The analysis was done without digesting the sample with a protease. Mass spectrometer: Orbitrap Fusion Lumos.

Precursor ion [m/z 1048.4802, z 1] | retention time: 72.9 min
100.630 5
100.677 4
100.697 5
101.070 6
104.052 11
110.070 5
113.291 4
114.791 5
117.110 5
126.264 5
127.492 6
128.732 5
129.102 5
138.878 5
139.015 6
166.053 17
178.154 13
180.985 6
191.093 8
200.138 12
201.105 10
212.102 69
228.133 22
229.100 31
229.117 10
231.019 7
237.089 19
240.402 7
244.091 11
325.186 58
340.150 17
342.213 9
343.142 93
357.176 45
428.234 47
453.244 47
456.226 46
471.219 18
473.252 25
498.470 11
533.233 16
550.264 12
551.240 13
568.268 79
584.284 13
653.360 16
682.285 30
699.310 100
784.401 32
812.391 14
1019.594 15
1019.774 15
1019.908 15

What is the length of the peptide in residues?
A total of 9 residues.

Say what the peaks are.
y1 166.053, y2 237.089, b2 229.100, b3 343.142, b4 456.226, b5 584.284, b6 699.310, b7 812.391, b6-NH3 682.285, a2 201.105, a4 428.234, a7 784.401, internal-PNL 325.186, internal-LQD 357.176, internal-PNLQ 453.244, internal-NLQD 471.219, internal-PNLQD 568.268, Imm-Q 101.070, Imm-M 104.052

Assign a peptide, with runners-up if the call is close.
MPNLQDIAM[Oxidation] (99%)

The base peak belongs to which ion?
The ion observed at m/z 699.310 is b6. It represents the first 6 residues (MPNLQD), charge 1+.

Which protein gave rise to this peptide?
DENN domain-containing protein 3 (DENND3, A2RUS2, Homo sapiens), residues 473 to 481.